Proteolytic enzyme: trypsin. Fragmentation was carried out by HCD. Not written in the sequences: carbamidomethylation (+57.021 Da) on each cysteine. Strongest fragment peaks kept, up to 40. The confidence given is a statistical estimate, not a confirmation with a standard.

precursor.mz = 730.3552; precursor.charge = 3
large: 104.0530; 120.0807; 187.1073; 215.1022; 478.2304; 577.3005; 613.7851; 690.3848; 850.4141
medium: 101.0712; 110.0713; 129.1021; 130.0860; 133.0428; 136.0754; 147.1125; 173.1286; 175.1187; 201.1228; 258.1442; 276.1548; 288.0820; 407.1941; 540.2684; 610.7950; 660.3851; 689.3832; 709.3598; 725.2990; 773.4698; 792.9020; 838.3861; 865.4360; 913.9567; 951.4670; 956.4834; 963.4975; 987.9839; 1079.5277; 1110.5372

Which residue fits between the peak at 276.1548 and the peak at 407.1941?
Measured gap 131.0393 versus residue mass 131.0405: a match to methionine (M).

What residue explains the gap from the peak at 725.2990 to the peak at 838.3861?
The gap amounts to 113.0871; the matching residue is leucine or isoleucine (L/I) at residue mass 113.0841.

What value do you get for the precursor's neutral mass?
That works out to 2188.044 Da: (m/z − 1.00728) × 3.

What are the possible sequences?
DVMQNHLLQM[Oxidation]LCLVAMEK (0.99)

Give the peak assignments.
101.0712 → imm Q
104.0530 → imm M
110.0713 → imm H
129.1021 → y1-H2O
130.0860 → y1-NH3
133.0428 → imm C(cam)
147.1125 → y1
187.1073 → a2
215.1022 → b2
258.1442 → y2-H2O
276.1548 → y2
407.1941 → y3
478.2304 → y4
540.2684 → b9^2
577.3005 → y5
610.7950 → y10-H2O^2
613.7851 → b10^2
690.3848 → y6
725.2990 → b6
792.9020 → y13-NH3^2
838.3861 → b7
850.4141 → y7
913.9567 → y15-NH3^2
951.4670 → b8
963.4975 → y8
987.9839 → y16^2
1079.5277 → b9
1110.5372 → y9

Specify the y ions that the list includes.
y1, y2, y3, y4, y5, y6, y7, y8, y9 and y16.

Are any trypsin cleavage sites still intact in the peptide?
Missed sites: 0.